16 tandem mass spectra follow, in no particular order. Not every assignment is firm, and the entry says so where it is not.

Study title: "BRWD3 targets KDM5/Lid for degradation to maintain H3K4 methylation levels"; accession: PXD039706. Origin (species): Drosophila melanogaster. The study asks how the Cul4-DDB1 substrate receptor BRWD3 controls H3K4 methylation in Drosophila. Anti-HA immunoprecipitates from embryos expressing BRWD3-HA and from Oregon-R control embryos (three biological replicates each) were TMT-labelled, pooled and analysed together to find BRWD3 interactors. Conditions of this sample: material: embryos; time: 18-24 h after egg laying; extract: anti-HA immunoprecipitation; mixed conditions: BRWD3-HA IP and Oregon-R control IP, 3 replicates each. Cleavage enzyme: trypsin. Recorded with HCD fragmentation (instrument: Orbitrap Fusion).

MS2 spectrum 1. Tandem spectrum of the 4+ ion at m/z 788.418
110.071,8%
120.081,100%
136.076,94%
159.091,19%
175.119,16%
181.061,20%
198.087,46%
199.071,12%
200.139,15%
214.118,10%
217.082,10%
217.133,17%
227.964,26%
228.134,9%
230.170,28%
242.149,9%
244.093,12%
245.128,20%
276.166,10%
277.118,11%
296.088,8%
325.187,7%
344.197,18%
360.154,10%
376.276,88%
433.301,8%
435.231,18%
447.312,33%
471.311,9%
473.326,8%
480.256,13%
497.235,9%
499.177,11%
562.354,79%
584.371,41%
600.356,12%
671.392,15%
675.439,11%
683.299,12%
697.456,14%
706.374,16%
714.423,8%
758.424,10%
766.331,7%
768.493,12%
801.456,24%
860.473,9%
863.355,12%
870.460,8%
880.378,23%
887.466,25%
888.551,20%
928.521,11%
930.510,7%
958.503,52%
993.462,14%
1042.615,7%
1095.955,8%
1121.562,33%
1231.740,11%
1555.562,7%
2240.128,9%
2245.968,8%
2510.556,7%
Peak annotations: imm. H (110.071), imm. F (120.081), imm. Y (136.076), SE-H2O internal (199.071), NL-CO internal (200.139), SE internal (217.082), NL internal (228.134), cleaved tag (230.170), FE internal (277.118), y1 (376.276), y2 (447.312), b2 (471.311), y3 (584.371), b3 (600.356), b4 (671.392), y4 (697.456), b5 (758.424), y5 (768.493), b6 (887.466), y6 (928.521), a7 (930.510), b7 (958.503), b8 (1121.562)
Candidates: {"(tmt)-LQEASEAYLVGLFEDTNLC(cam)AIHAK(tmt)": 0.99}
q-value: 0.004
Observed mass: 3149.643 Da
Residues the ladder does not order: L1-Q2, L9-L18

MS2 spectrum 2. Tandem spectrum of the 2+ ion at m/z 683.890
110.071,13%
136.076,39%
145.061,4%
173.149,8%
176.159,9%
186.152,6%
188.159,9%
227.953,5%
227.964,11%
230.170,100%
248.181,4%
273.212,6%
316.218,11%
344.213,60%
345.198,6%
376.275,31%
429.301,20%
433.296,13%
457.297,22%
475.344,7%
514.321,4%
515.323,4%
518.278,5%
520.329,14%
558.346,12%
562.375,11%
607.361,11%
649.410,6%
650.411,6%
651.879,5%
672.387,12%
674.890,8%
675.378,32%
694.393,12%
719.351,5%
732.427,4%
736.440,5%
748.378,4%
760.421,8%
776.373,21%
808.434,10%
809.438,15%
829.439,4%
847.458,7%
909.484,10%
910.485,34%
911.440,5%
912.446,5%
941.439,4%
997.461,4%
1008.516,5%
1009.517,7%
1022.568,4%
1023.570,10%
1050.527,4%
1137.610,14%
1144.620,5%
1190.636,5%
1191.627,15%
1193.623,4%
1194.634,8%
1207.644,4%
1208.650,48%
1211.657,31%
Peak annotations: cleaved tag (230.170), a1 (316.218), b1 (344.213), y1 (376.275), a2 (429.301), y2 (433.296), b2 (457.297), y3 (520.329), b3 (558.346), y4 (607.361), b4 (672.387), y5 (694.393), y6 (808.434), y6+i (809.438), y7 (909.484), y7+i (910.485), y8 (1022.568), y8+i (1023.570)
Candidates: {"(tmt)-NITNSSSGK(tmt) selected as M+1": 0.99}
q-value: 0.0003
Observed mass: 1365.765 Da (M+1 peak)
Residues the ladder does not order: none

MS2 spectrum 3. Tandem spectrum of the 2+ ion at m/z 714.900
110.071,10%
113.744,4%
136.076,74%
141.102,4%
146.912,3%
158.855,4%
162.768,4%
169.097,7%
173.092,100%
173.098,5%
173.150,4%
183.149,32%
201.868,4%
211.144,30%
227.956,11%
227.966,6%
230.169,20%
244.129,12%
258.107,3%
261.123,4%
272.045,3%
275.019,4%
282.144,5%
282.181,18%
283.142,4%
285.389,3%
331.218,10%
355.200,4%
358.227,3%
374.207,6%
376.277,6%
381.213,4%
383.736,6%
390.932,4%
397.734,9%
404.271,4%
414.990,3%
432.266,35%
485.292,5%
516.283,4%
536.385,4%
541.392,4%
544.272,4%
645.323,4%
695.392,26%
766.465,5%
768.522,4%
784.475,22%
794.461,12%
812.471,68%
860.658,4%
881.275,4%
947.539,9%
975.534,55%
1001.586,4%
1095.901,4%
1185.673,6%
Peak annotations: imm. Y (136.076), AP-CO internal (141.102), AP internal (169.097), y2 (173.092), PL-CO internal (183.149), PL internal (211.144), cleaved tag (230.169), y3 (244.129), YP internal (261.123), PPS internal (282.144), PLA internal (282.181), b1 (331.218), YPL internal (374.207), PPSV internal (381.213), a2 (404.271), b2 (432.266), PPSVY internal (544.272), b5-H2O (695.392), a6 (784.475), b6-H2O (794.461), b6 (812.471), a7 (947.539), b7 (975.534), b9 (1185.673)
Candidates: {"(tmt)-TTPPSVYPLAPG": 0.99}
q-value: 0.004
Observed mass: 1427.785 Da
Residues the ladder does not order: P3-V6, P8-L9, P11-G12

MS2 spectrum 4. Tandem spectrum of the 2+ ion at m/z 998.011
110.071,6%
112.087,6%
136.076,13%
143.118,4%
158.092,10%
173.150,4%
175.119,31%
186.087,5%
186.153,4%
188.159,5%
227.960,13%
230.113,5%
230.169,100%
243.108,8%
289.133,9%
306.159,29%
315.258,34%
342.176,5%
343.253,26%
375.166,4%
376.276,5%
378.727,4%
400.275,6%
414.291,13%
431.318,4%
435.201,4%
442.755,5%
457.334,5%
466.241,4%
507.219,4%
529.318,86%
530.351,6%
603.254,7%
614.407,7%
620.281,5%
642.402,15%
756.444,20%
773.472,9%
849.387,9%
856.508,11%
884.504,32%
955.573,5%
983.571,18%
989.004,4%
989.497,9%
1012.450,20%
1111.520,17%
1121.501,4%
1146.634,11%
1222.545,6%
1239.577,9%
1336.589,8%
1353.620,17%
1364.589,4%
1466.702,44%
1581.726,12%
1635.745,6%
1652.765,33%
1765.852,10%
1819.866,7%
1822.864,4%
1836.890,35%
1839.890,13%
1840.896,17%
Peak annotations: imm. R-NH3 (112.087), imm. Y (136.076), y1-NH3 (158.092), y1 (175.119), NA internal (186.087), TQ internal (230.113), cleaved tag (230.169), NQ internal (243.108), y2-NH3 (289.133), y2 (306.159), a1 (315.258), NQV internal (342.176), b1 (343.253), b2 (414.291), y3 (435.201), YTQN internal (507.219), b3 (529.318), y5-NH3 (603.254), a4 (614.407), y5 (620.281), b4 (642.402), b5 (756.444), y7 (849.387), a6 (856.508), b6 (884.504), a7 (955.573), b7 (983.571), precursor-H2O²⁺ (989.004), precursor-NH3²⁺ (989.497), y8 (1012.450), y9 (1111.520), b8 (1146.634), y10-NH3 (1222.545), y10 (1239.577), y11-NH3 (1336.589), y11 (1353.620), y12 (1466.702), y13 (1581.726), y14-NH3 (1635.745), y14 (1652.765)
Candidates: {"(tmt)-IADINQVYTQNAEMR": 0.99}
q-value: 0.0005
Observed mass: 1994.007 Da
Residues the ladder does not order: T9-Q10, N11-A12

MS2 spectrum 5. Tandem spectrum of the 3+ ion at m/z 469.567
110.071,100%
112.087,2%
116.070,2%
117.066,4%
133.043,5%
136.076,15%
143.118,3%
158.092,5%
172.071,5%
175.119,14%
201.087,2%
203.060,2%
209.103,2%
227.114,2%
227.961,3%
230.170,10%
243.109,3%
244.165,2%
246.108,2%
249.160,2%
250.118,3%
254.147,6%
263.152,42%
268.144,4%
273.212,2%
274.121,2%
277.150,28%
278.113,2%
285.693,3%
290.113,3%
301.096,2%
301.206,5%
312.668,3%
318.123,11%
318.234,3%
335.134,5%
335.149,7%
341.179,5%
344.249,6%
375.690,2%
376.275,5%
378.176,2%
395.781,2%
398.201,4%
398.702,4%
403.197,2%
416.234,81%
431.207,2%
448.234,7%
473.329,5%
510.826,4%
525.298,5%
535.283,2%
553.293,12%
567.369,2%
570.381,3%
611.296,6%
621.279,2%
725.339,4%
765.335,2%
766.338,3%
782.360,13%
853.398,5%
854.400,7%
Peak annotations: imm. H (110.071), imm. R-NH3 (112.087), imm. C(cam) (133.043), imm. Y (136.076), y1-NH3 (158.092), GN internal (172.071), y1 (175.119), HA internal (209.103), cleaved tag (230.170), AGN internal (243.109), NY-CO internal (250.118), b3-H2O²⁺ (268.144), a1 (273.212), IC(cam) internal (274.121), b3²⁺ (277.150), NY internal (278.113), b1 (301.206), b4²⁺ (312.668), y2-NH3 (318.123), GNY internal (335.134), y2 (335.149), b5²⁺ (341.179), b6²⁺ (398.201), b6²⁺+i (398.702), b2 (416.234), y3-NH3 (431.207), y3 (448.234), a3 (525.298), b3-H2O (535.283), b3 (553.293), y4 (611.296), y5 (725.339), y6-NH3 (765.335), y6-NH3+i (766.338), y6 (782.360), y7 (853.398), y7+i (854.400)
Candidates: {"(tmt)-ADHAGNYIC(cam)R selected as M+1": 0.99}
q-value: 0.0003
Observed mass: 1405.679 Da (M+1 peak)
Residues the ladder does not order: none

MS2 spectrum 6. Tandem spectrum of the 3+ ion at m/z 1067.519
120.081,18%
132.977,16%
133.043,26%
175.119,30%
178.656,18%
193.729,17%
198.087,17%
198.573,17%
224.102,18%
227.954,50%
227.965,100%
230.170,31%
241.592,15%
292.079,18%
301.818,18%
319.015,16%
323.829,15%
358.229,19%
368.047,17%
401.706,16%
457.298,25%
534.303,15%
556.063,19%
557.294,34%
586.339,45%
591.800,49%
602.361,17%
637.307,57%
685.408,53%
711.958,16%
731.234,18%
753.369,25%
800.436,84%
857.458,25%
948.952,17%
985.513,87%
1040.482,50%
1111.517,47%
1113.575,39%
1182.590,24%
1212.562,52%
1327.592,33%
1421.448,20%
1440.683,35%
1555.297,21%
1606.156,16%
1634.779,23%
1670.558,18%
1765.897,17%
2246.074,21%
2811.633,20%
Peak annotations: imm. F (120.081), imm. C(cam) (133.043), y1 (175.119), cleaved tag (230.170), C(cam)M internal (292.079), b1 (358.229), b2 (457.298), b3 (586.339), b4 (685.408), y6 (753.369), b5 (800.436), b6 (857.458), b7 (985.513), y9 (1040.482), y10 (1111.517), b8 (1113.575), y11 (1212.562), y12 (1327.592), y13 (1440.683)
Candidates: {"(tmt)-QVEVDGQQC(cam)MLEILDTAGTEQFTAMR selected as M+1": 0.99}
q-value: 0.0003
Observed mass: 3199.535 Da (M+1 peak)
Residues the ladder does not order: C9-I13, G18-E20, Q21-M25

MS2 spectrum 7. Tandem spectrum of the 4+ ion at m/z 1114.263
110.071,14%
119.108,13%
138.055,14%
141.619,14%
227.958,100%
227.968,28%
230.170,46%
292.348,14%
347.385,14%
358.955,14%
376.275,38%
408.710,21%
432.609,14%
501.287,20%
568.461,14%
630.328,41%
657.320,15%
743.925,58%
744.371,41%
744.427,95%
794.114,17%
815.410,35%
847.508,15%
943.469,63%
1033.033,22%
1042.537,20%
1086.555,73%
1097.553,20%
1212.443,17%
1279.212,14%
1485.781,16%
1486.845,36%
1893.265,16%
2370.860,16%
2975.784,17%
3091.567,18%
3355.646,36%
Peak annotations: imm. H (110.071), cleaved tag (230.170), y1 (376.275), b3 (501.287), b4 (630.328), y8²⁺ (743.925), b5 (744.371), y8²⁺+i (744.427), b6 (815.410), b7 (943.469), y13²⁺ (1033.033), b8 (1042.537), y14²⁺ (1097.553), y8 (1486.845)
Candidates: {"(tmt)-AEAENAQVAGDDDEEDGADQEGMQFDPEK(tmt)EFNHK(tmt) selected as M+1": 0.90}
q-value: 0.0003
Observed mass: 4453.023 Da (M+1 peak)
Residues the ladder does not order: A1-A3, A9-Q20, G22-D26, P27-H33

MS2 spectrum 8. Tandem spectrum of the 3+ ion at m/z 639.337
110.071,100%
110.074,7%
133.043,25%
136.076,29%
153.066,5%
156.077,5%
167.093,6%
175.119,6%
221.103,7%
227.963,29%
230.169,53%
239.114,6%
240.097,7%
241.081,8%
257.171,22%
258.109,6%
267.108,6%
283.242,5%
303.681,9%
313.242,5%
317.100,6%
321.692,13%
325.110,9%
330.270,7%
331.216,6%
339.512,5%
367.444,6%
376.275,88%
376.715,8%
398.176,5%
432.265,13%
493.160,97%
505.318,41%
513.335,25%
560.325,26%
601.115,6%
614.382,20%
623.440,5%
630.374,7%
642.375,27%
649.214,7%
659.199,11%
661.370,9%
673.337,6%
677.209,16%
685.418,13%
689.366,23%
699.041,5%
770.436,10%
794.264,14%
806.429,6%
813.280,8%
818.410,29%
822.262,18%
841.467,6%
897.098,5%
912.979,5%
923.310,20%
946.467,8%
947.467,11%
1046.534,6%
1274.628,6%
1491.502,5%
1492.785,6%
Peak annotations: imm. H (110.071), cleaved tag (230.169), y3²⁺ (321.692), b1 (331.216), y1 (376.275), y4-H2O²⁺ (376.715), b2 (432.265), y2 (505.318), b3 (560.325), y3 (642.375), a4 (661.370), b4 (689.366), y4 (770.436), b5 (818.410), y5 (841.467), b6 (946.467), b6+i (947.467)
Candidates: {"(tmt)-TTQEEQQAQHEK(tmt) selected as M+1": 0.99}
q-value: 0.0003
Observed mass: 1914.989 Da (M+1 peak)
Residues the ladder does not order: none

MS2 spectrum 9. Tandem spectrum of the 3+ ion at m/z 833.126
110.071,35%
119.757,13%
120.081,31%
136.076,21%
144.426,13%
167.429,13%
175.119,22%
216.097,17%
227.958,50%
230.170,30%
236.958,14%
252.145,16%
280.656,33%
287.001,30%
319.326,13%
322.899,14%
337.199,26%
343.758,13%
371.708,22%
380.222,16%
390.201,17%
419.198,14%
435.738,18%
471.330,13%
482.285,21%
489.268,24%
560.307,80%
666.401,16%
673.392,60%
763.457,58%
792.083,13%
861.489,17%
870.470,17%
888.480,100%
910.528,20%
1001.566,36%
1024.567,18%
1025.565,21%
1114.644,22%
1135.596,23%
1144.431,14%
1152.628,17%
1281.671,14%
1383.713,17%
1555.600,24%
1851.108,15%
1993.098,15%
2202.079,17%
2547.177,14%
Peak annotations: imm. H (110.071), imm. F (120.081), y1 (175.119), SQ internal (216.097), cleaved tag (230.170), b1 (390.201), y4 (482.285), b2 (489.268), b3 (560.307), y6 (666.401), b4 (673.392), y7 (763.457), b6-H2O (870.470), b6 (888.480), y8 (910.528), b7 (1001.566), y9 (1024.567), y9+i (1025.565), b8 (1114.644), y10-NH3 (1135.596), y10 (1152.628), y11 (1281.671)
Candidates: {"(tmt)-C(cam)VALSQLLTEQNFPAIGIHR selected as M+1": 0.99}
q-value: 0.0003
Observed mass: 2496.356 Da (M+1 peak)
Residues the ladder does not order: S5-Q6, A15-I16, G17-H19

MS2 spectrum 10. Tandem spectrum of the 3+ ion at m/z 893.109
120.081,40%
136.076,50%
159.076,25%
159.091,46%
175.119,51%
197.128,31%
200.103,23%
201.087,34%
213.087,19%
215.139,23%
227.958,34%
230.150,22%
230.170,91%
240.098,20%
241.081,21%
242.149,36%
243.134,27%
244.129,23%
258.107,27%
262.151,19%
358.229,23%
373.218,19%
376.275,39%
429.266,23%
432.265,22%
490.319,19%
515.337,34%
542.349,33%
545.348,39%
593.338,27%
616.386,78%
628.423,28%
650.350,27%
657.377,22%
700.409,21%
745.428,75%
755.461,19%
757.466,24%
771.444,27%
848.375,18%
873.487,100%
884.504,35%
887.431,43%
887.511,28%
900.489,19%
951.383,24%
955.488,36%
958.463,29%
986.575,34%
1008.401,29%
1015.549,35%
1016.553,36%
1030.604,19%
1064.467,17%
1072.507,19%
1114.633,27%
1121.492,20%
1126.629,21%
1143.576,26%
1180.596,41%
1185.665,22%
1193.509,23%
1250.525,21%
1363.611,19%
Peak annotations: y1 (175.119), cleaved tag (230.170), y2 (262.151), b2 (432.265), b3 (545.348), b4 (616.386), b5 (745.428), y7 (848.375), b6 (873.487), precursor-NH3³⁺ (887.431), b7 (986.575), y8 (1008.401), b8 (1114.633), y9 (1121.492), b9 (1185.665), y10 (1250.525), y11 (1363.611)
Candidates: {"(tmt)-TTLAEQLQAEIELC(cam)AE(cam)AEESR": 0.25, "(tmt)-TTLAEQLQAEIELC(cam)AEAEE(cam)SR": 0.25, "(tmt)-TTLAEQLQAEIELC(cam)AEAE(cam)ESR": 0.25}
Positional isomers that this scan does not fully resolve.
Observed mass: 2676.305 Da

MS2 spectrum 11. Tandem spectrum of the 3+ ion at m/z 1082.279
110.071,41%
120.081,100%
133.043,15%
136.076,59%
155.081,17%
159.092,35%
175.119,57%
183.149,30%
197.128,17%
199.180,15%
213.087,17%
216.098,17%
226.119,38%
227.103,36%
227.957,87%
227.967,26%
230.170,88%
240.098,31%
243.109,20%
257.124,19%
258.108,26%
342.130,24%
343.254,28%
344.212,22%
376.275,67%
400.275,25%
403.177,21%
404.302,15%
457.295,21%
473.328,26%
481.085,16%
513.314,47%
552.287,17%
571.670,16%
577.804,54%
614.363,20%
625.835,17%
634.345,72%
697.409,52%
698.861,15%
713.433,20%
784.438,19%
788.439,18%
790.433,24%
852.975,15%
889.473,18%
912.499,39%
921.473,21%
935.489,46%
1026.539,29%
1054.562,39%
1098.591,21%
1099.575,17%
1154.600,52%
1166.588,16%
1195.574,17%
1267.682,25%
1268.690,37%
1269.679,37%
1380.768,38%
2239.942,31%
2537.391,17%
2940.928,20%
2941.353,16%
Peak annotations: y1 (175.119), cleaved tag (230.170), b2 (400.275), y4 (513.314), y5 (614.363), b5 (697.409), y6 (713.433), b6 (784.438), b7 (912.499), b8 (1026.539), y9 (1098.591), b9 (1154.600), b10 (1267.682), y11 (1268.690), b11 (1380.768)
Candidates: {"(tmt)-GLPAESQNQLLQQILLAVQQEVTPQLR selected as M+1": 0.90}
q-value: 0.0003
Observed mass: 3243.815 Da (M+1 peak)
Residues the ladder does not order: G1-L2, P3-E5, Q12-L16, A17-V18, Q19-E21, P24-L26

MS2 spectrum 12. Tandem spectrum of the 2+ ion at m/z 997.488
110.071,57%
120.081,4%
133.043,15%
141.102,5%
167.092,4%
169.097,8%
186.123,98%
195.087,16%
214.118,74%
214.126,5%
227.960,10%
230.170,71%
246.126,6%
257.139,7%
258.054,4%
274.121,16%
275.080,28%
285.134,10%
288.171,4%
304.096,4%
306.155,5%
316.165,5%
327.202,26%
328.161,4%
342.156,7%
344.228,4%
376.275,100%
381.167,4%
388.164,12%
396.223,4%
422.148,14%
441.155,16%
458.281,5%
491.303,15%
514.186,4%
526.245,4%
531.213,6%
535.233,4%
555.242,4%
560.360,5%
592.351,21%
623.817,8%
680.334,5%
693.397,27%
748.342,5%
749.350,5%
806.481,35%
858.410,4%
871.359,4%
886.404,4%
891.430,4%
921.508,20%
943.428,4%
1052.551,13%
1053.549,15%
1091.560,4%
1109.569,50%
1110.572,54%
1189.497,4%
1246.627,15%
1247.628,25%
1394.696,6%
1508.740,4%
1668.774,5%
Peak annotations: imm. H (110.071), imm. F (120.081), imm. C(cam) (133.043), HG-CO internal (167.092), a2 (186.123), HG internal (195.087), b2 (214.118), cleaved tag (230.170), LC(cam)-CO internal (246.126), FH-CO internal (257.139), LC(cam) internal (274.121), C(cam)N internal (275.080), FH internal (285.134), GMD internal (304.096), b3 (327.202), FHG internal (342.156), y1 (376.275), LC(cam)N internal (388.164), C(cam)NF internal (422.148), HGMD internal (441.155), y2 (491.303), LC(cam)NF internal (535.233), y3 (592.351), y9²⁺ (623.817), y4 (693.397), b6 (748.342), y5 (806.481), y6 (921.508), y7 (1052.551), y7+i (1053.549), y8-H2O (1091.560), y8 (1109.569), y8+i (1110.572), y9 (1246.627)
Candidates: {"NVLC(cam)NFHGMDLTTDK(tmt)": 0.99}
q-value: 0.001
Observed mass: 1992.961 Da
Residues the ladder does not order: N1-V2, C4-F6

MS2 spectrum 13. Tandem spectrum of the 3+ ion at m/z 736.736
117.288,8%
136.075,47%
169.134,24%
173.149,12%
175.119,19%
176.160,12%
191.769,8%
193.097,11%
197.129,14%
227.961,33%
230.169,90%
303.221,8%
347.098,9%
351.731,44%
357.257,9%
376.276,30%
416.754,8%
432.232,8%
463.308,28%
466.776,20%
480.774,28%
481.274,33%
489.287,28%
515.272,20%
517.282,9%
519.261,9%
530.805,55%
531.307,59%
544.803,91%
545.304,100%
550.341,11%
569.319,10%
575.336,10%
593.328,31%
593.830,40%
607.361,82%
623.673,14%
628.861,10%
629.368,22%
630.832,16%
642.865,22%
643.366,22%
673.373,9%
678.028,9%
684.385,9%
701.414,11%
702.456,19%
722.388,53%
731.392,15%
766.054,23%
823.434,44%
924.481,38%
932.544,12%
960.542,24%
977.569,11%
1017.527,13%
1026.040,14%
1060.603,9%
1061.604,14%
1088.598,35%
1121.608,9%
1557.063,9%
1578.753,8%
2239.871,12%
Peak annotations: cleaved tag (230.169), b2²⁺ (351.731), y1 (376.276), y2 (463.308), b4²⁺ (480.774), b4²⁺+i (481.274), b5²⁺ (544.803), b5²⁺+i (545.304), y3 (550.341), b6²⁺ (593.328), b6²⁺+i (593.830), y4 (607.361), b7²⁺ (642.865), b7²⁺+i (643.366), b8-H2O²⁺ (684.385), b2 (702.456), y5 (722.388), y6 (823.434), y7 (924.481), a4 (932.544), b4 (960.542), a5 (1060.603), b5 (1088.598)
Candidates: {"(tmt)-K(tmt)DEEQPVTTN(deam)GSSK(tmt)": 0.99}
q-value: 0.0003
Observed mass: 2207.186 Da
Residues the ladder does not order: K1-D2

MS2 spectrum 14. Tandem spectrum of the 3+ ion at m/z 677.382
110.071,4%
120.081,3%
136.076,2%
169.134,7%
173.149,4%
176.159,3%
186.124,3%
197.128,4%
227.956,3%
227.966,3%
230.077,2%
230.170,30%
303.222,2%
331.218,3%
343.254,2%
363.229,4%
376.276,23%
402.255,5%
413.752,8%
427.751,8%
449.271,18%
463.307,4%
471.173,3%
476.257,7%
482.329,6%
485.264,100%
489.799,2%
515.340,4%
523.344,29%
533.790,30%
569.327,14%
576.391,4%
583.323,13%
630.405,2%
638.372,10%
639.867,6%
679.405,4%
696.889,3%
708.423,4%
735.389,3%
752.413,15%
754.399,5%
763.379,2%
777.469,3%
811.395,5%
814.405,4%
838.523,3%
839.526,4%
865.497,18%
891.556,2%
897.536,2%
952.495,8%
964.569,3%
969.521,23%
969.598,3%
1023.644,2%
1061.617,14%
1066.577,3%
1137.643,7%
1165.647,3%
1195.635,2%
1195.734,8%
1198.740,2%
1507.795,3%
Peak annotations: imm. F (120.081), PV-CO internal (169.134), PV internal (197.128), ND internal (230.077), cleaved tag (230.170), b1 (343.254), b4²⁺ (363.229), y1 (376.276), b5²⁺ (427.751), PEED internal (471.173), b6-H2O²⁺ (476.257), b2-NH3 (482.329), b6²⁺ (485.264), y2 (523.344), b7²⁺ (533.790), b8²⁺ (583.323), y3 (638.372), b9²⁺ (639.867), b10²⁺ (696.889), b4-NH3 (708.423), y4-NH3 (735.389), y4 (752.413), b11²⁺ (754.399), y5 (865.497), b6-NH3 (952.495), y6 (964.569), b6 (969.521), y7 (1061.617), b7 (1066.577), a8 (1137.643), b8 (1165.647), b11 (1507.795)
Candidates: {"(tmt)-IRPEEDPVLNDFK(tmt)": 0.99}
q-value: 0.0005
Observed mass: 2029.124 Da
Residues the ladder does not order: R2-E4

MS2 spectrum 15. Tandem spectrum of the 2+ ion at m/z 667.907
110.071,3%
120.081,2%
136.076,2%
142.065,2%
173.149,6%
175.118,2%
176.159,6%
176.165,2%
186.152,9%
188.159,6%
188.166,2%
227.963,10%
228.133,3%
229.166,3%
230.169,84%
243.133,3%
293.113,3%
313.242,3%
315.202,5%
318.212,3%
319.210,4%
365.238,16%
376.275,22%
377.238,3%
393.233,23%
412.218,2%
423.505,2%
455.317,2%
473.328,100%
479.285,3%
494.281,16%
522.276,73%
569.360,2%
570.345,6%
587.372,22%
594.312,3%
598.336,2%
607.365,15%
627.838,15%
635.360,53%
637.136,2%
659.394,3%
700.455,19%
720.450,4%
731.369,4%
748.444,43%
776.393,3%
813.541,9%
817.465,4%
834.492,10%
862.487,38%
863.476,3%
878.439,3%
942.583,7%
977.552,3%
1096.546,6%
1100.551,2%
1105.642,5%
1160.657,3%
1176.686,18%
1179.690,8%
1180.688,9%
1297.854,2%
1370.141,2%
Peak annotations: imm. Y (136.076), LN internal (228.133), cleaved tag (230.169), Q(deam)I internal (243.133), a1 (365.238), y1 (376.275), b1 (393.233), y2-H2O (455.317), y2 (473.328), a2 (494.281), b2 (522.276), y3-H2O (569.360), y3-NH3 (570.345), y3 (587.372), a3 (607.365), b3 (635.360), precursor-NH3²⁺ (659.394), y4 (700.455), a4 (720.450), b4 (748.444), y5 (813.541), a5 (834.492), b5 (862.487), y6 (942.583)
Candidates: {"(tmt)-YQ(deam)ILNPK(tmt)": 0.99}
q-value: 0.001
Observed mass: 1333.799 Da
Residues the ladder does not order: none

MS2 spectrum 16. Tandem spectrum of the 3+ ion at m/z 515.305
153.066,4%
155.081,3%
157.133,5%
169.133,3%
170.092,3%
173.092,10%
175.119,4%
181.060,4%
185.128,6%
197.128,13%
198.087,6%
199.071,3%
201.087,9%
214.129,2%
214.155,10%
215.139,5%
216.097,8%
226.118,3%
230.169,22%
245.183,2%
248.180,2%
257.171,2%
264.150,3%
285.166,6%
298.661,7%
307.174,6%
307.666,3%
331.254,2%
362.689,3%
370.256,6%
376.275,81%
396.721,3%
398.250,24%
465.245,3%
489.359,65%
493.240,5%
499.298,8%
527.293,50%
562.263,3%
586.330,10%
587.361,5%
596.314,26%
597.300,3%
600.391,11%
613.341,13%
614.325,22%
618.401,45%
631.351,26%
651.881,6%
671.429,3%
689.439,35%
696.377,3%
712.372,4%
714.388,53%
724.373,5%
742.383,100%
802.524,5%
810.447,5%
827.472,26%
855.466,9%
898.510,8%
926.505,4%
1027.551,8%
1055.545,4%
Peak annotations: IA-CO internal (157.133), AE-CO internal (173.092), IA internal (185.128), TN-H2O internal (198.087), AE internal (201.087), TN internal (216.097), cleaved tag (230.169), y2²⁺ (245.183), QR-CO internal (257.171), QR internal (285.166), b6-H2O²⁺ (362.689), y1 (376.275), QRI internal (398.250), y2 (489.359), y8²⁺ (600.391), y3 (618.401), y4-H2O (671.429), y4 (689.439), a6 (714.388), b6-H2O (724.373), b6 (742.383), y5 (802.524), a7 (827.472), b7 (855.466), a8 (898.510), b8 (926.505), a9 (1027.551), b9 (1055.545)
Candidates: {"ETNQRIIAELK(tmt)": 0.70, "ETNQRIIALEK(tmt)": 0.05}
These differ by one swap of neighbours.
Observed mass: 1542.893 Da